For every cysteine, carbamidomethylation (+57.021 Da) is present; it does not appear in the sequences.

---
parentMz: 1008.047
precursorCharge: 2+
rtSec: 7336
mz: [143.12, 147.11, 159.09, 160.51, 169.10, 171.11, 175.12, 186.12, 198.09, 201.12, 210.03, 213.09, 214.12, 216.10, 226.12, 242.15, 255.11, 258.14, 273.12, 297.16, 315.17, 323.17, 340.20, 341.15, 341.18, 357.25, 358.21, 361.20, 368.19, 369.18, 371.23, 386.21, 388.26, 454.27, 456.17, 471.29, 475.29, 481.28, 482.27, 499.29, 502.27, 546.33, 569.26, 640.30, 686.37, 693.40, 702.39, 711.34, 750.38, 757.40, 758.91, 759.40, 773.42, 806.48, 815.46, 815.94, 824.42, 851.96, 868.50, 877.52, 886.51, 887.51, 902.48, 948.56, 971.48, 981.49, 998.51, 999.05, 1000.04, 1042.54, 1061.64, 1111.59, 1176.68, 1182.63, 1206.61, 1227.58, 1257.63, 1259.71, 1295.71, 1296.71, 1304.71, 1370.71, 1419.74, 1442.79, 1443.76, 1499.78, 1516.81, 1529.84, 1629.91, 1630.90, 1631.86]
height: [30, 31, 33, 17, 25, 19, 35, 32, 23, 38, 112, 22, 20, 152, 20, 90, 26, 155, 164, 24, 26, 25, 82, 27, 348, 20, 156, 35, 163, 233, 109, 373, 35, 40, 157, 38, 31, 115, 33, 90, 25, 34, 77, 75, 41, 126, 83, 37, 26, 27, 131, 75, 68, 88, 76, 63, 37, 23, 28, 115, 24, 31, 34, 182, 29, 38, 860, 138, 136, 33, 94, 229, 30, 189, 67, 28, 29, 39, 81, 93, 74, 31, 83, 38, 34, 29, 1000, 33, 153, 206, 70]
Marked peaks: 147.11: y1 +K | 388.26: y4 +GAL | 475.29: y5 +S | 546.33: y6 +A | 693.40: y7 +F | 806.48: y8 +L | 877.52: y9 +A | 948.56: y10 +A | 1061.64: y11 +I | 1176.68: y12 +D | 1304.71: y13 +Q | 1419.74: y14 +D | 1516.81: y15 +P | 758.91: y15++ | 1629.91: y16 +L | 815.46: y16++ | 216.10: b2 +QS | 273.12: b3 +G | 386.21: b4 +I | 499.29: b5 +L | 371.23: y4-NH3 | 1499.78: y15-NH3 | 198.09: b2-H2O | 255.11: b3-H2O | 368.19: b4-H2O | 369.18: b4-NH3 | 481.28: b5-H2O | 482.27: b5-NH3 | 358.21: a4 | 471.29: a5 | 999.05: prec-H2O++ | 143.12: int. GI-CO | 171.11: int. GI | 213.09: int. PD | 242.15: int. GAL | 258.14: int. SGI | 341.15: int. PDQ | 569.26: int. PDQDI | 640.30: int. PDQDIA
Best hit: QSGILPDQDIAALFASGALK
Confidence in the match: very high
Next best: none
Modified residues: none | Monoisotopic mass: 2014.0735 Da | Matched intensity: 54% | Cleavages seen: 16 of 19 | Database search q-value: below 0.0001 | Precursor neutral mass: 2014.079 Da | Stretches of unproven order: Q1-S2, G17-L19

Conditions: Enzyme: trypsin. The instrument was Q Exactive.